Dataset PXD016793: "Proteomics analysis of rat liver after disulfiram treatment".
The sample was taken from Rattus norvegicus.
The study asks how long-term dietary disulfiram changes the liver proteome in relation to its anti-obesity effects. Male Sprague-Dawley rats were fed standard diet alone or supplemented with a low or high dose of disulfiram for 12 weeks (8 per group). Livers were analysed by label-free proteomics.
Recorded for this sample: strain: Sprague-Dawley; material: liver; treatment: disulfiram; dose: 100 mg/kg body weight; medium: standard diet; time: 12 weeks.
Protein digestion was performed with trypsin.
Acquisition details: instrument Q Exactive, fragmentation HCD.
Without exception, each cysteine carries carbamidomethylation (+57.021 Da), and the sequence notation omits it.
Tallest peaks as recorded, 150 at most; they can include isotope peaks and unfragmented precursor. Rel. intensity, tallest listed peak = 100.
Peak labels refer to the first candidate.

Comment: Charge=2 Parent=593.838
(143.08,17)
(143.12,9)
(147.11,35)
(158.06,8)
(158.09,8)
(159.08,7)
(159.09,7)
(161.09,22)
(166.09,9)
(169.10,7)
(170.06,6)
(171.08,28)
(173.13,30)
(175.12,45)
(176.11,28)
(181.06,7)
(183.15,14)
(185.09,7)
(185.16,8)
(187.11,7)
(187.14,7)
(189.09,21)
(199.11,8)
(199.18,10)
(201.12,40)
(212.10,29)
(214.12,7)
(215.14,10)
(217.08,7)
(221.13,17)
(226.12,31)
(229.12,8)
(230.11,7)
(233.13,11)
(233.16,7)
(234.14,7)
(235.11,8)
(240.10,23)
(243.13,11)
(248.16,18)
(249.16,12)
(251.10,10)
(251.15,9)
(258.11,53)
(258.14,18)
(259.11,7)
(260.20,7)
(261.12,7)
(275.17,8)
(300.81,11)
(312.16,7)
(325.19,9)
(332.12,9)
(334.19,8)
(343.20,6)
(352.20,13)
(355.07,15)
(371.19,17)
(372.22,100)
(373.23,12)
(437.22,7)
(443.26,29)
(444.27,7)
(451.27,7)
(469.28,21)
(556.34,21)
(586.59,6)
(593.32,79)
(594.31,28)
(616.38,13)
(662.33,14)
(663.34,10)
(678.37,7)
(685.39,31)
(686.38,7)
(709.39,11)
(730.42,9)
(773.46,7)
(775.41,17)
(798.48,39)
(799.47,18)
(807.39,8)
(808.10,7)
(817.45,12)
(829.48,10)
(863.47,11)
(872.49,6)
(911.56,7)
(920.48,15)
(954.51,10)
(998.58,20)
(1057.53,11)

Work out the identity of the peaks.
y_1 +K: 147.11
y_2 +Q: 275.17
y_3 +P: 372.22
y_4 +A: 443.26
y_5 +L: 556.34
y_6 +E: 685.39
y_6++: 343.20
y_7 +L: 798.48
y_8 +L: 911.56
y_9 +S: 998.58
b_2 +ST: 189.09
y_2-NH3: 258.14
y_6-H2O++: 334.19
b_2-H2O: 171.08
b_3-H2O: 258.11
b_4-H2O: 371.19
a_2: 161.09
b_3-H2O iso1: 259.11
y_3 iso1: 373.23
y_4 iso1: 444.27

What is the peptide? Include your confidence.
* STSLLELAPQK, probability 99%

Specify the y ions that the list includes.
y1, y2, y3, y4, y5, y6, y7, y8 and y9.